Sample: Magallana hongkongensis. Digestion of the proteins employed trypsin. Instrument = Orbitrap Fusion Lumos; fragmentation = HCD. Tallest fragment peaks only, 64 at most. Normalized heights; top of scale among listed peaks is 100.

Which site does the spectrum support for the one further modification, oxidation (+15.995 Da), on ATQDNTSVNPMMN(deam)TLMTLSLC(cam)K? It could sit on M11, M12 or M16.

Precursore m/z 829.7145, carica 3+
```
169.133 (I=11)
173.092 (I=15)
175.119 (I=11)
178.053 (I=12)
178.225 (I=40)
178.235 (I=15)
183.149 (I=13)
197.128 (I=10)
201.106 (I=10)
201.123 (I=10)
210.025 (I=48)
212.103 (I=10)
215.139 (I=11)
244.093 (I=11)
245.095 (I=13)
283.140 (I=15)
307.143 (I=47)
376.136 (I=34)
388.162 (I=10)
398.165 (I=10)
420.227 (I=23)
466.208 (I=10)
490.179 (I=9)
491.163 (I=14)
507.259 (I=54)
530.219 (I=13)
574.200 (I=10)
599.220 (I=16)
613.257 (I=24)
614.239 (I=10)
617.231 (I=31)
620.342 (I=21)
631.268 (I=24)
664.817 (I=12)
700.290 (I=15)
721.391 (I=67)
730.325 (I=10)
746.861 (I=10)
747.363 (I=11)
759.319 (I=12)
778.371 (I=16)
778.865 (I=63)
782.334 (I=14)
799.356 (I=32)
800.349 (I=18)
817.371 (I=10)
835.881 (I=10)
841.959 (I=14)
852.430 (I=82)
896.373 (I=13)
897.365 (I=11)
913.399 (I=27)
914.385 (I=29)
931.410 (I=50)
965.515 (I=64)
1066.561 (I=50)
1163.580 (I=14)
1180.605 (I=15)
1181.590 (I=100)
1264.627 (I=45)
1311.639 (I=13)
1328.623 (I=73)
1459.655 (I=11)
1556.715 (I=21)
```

The site turns out to be M12: ATQDNTSVNPMM(ox)N(deam)TLMTLSLC(cam)K. On the basis of y11²⁺ at 664.817 and y11 at 1328.623, the site that fits is M12, not M11. The ion evidence from y7 at 852.430, y8 at 965.515 and y10 at 1181.590 matches a modified M12 and not a modification on M16.

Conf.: 98%
Ion assignments: 307.143 [y2 +C(cam)K], 420.227 [y3 +L], 507.259 [y4 +S], 620.342 [y5 +L], 721.391 [y6 +T], 852.430 [y7 +M], 965.515 [y8 +L], 1066.561 [y9 +T], 1181.590 [y10 +N(deam)], 1328.623 [y11 +M(ox)], 664.817 [y11²⁺], 1459.655 [y12 +M], 1556.715 [y13 +P], 778.865 [y13²⁺], 835.881 [y14²⁺ +N], 173.092 [b2 +AT], 530.219 [b5 +QDN], 631.268 [b6 +T], 817.371 [b8 +SV], 931.410 [b9 +N], 1163.580 [y10-H2O], 1264.627 [y11-CH4SO], 746.861 [y13-CH4SO²⁺], 283.140 [b3-H2O], 398.165 [b4-H2O], 613.257 [b6-H2O], 614.239 [b6-NH3], 700.290 [b7-H2O], 799.356 [b8-H2O], 800.349 [b8-NH3], 913.399 [b9-H2O], 914.385 [b9-NH3], 197.128 [int TL-H2O], 201.123 [int LS], 212.103 [int NP], 215.139 [int TL], 244.093 [int QD], 376.136 [int PMM(ox)], 490.179 [int NPMM(ox)], 491.163 [int PMM(ox)N(deam)], 747.363 [y13-CH4SO²⁺ isotope]